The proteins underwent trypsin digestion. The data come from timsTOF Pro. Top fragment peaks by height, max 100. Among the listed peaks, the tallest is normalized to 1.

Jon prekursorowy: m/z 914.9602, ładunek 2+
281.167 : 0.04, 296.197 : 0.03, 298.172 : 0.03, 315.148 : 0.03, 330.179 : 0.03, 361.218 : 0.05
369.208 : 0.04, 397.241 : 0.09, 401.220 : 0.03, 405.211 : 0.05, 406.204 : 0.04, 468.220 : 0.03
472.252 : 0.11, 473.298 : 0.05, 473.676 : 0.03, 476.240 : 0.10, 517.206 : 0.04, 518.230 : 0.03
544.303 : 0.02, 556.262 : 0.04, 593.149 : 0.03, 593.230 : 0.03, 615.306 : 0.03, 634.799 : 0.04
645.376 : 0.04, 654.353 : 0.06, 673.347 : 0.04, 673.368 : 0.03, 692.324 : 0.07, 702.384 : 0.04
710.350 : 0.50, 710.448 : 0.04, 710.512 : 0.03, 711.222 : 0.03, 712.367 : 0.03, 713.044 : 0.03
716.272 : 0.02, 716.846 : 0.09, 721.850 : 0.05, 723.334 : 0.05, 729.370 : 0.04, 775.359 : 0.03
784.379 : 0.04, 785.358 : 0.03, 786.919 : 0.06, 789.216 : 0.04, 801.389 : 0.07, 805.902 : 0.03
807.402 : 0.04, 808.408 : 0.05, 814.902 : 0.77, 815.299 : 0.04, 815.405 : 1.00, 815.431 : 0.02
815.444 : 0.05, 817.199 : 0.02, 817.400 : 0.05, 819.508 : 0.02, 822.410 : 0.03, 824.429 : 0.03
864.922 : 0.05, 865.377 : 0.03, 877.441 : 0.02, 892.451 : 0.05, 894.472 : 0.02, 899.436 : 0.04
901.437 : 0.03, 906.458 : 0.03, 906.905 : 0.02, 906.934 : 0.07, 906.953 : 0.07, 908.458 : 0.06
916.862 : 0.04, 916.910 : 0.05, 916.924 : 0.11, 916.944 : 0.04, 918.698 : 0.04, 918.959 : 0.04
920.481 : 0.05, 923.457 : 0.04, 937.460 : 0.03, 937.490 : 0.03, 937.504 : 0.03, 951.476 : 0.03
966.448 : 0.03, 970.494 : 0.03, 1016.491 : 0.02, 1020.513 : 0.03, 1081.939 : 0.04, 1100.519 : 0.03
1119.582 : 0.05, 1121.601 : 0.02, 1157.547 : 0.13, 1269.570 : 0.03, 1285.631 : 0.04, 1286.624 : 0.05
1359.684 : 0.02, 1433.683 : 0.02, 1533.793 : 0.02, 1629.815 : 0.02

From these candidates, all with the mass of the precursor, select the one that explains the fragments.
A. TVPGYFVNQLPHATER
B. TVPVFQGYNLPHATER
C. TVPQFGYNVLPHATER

Answer: B, TVPVFQGYNLPHATER.

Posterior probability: 0.99
Identified fragments: 815.405 [y14(2+)+i], 814.902 [y14(2+)], 710.350 [y6], 1157.547 [y10], 472.252 [int(PVFQ)], 476.240 [y4], 397.241 [b4], 716.846 [y12(2+)], 906.953 [prec-NH3(2+)+i], 654.353 [b6-H2O], 405.211 [y3], 1286.624 [y11+i], 1119.582 [b10], 892.451 [b8], 634.799 [y11-NH3(2+)], 1285.631 [y11], 906.458 [prec-NH3(2+)], 712.367 [b7-NH3], 298.172 [b3], 937.490 [y8], 805.902 [y14-H2O(2+)], 1100.519 [y9], 544.303 [b5]